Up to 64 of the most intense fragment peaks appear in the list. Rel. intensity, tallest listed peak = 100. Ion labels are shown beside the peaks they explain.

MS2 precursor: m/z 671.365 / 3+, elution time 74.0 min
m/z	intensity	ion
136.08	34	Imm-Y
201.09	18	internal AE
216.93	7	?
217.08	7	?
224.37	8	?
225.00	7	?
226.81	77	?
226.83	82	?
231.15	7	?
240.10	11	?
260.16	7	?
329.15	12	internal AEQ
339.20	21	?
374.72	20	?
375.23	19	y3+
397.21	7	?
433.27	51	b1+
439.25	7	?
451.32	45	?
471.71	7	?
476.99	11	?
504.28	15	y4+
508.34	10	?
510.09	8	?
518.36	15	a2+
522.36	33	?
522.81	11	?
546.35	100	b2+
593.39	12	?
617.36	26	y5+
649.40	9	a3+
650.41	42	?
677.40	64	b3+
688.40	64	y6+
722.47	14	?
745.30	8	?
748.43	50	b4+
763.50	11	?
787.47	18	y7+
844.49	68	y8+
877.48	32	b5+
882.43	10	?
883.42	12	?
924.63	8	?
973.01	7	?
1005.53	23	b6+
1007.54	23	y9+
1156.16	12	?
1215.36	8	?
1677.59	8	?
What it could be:
- [TMTpro]-QLMAEQYGVAIETVR, probability 99%
Mods: a TMTpro tag on the N-terminus | Calculated mass: 2011.0733 Da | Intensity explained: 54% | Bond coverage: 12 of 14 | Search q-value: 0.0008 | Residues the ladder does not order: T13-R15

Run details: The proteins underwent trypsin digestion. Data acquired on Orbitrap Fusion Lumos.